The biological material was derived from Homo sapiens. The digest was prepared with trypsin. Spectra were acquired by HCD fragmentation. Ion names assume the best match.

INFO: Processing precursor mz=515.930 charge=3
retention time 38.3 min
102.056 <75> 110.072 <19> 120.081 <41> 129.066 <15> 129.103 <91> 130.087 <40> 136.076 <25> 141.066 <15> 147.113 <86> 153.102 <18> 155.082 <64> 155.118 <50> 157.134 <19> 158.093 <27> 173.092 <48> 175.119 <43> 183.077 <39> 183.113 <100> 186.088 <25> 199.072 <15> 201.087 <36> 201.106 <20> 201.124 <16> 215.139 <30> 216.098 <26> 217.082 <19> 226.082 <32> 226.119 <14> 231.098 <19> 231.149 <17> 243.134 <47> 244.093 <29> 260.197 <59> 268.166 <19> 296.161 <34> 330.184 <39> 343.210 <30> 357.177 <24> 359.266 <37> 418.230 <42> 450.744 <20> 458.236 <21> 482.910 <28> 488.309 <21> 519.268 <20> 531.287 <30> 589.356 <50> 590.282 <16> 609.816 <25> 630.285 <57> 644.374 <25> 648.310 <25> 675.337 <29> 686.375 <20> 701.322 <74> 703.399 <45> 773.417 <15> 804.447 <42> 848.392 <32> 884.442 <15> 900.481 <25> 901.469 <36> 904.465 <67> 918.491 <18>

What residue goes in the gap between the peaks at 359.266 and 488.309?
Observed difference: 129.043. Matching residue: glutamate (E). Residue mass: 129.043.

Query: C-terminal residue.
Lysine (K).

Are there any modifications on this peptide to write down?
Nope.

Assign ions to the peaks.
y1 +K	147.113
y2 +L	260.197
y3 +V	359.266
y4 +E	488.309
y5 +T	589.356
y6 +N	703.399
y7 +T	804.447
y8 +N	918.491
b2 +EA	201.087
y1-H2O	129.103
y1-NH3	130.087
y6-NH3	686.375
y8-H2O	900.481
y8-NH3	901.469
y8-H2O^2	450.744
b2-H2O	183.077
b3-H2O	296.161
a1	102.056
a2	173.092
int LEN	357.177

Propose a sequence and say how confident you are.
1) EALENANTNTEVLK: 99%

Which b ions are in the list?
b2.

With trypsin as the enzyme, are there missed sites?
Zero missed sites.